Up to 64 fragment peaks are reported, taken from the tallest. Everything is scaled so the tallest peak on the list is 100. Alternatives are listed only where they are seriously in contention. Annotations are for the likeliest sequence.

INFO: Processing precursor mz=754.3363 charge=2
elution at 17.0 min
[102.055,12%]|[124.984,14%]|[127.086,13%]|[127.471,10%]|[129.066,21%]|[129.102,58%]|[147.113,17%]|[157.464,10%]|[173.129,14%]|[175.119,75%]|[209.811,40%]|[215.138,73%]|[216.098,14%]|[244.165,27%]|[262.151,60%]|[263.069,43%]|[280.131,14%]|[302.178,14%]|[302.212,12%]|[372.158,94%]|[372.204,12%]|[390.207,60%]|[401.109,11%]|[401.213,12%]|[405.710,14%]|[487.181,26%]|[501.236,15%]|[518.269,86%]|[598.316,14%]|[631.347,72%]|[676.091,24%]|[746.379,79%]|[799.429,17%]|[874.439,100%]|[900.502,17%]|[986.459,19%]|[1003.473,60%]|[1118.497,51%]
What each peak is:
102.055	a1
175.119	y1
215.138	a2
216.098	int QS
262.151	y2
263.069	int M(ox)D
372.158	b3-H2O
372.204	y3-H2O
390.207	y3
487.181	b4-H2O
501.236	y4-NH3
518.269	y4
631.347	y5
746.379	y6
874.439	y7
986.459	y8-NH3
1003.473	y8
1118.497	y9
Putative peptide: EIM(ox)DEQDLQQSR - 0.99
Calculated mass: 1506.6620 Da
Explained intensity: 72%
From protein: HSF-type DNA-binding domain-containing protein (PTTT1_LOCUS29492, A0A8J9X647)
Order taken from the database: E1-M3

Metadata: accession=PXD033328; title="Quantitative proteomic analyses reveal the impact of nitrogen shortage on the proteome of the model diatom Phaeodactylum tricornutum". Sample species: Phaeodactylum tricornutum. Experimental condition: strain: Pt1 CCMP2561; material: cells; time: 7 days. The peptides result from digestion with trypsin. Fragment spectra were generated by HCD and measured on Q Exactive HF.